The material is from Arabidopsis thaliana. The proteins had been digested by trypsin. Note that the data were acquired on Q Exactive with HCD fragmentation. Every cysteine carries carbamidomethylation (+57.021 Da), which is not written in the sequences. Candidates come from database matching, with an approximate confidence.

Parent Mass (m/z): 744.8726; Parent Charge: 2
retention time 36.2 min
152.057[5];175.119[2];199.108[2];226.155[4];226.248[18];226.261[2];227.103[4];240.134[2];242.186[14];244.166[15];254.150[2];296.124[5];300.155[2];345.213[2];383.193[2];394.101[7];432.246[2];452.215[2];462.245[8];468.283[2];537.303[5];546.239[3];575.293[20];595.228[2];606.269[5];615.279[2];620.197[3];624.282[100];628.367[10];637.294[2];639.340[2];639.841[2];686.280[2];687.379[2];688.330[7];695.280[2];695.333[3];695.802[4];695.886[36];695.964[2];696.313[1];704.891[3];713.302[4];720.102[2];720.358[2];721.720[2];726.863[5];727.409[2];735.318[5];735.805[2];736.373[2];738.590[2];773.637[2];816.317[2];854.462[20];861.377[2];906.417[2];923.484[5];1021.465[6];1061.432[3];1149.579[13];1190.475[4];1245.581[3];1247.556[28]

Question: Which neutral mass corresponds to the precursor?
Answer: Using (m/z − 1.00728) × 2, the mass is 1487.731 Da.

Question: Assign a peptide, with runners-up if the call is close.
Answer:
  IKPES(+79.97)PEPVSTPK | 99%

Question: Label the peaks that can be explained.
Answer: 199.11 internal-TP; 226.16 y2-H2O; 227.10 internal-PE; 242.19 b2; 244.17 y2; 345.21 y3; 394.10 internal-PES(+79.97); 432.25 y4; 462.25 y9-H3PO4++; 468.28 b4; 537.30 b5-H3PO4; 575.29 y11-H3PO4++; 615.28 y11-H2O++; 620.20 internal-PES(+79.97)PE; 624.28 y11++; 628.37 y6; 639.34 y12-H3PO4++; 639.84 y12-H3PO4++ iso1; 688.33 y12++; 695.89 precursor-H3PO4++; 854.46 y8; 861.38 b7; 923.48 y9-H3PO4; 1021.47 y9; 1149.58 y11-H3PO4; 1245.58 b11; 1247.56 y11

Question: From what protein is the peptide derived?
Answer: AT4g05150/C17L7_70 (At4g05150, Q940N7), residues 301 to 313.

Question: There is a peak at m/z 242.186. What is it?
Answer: The peak at m/z 242.186 comes from b2, that is, the first 2 residues (IK), charge 1+.

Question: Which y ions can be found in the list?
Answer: y2, y3, y4, y6, y8, y9, y11 and y12.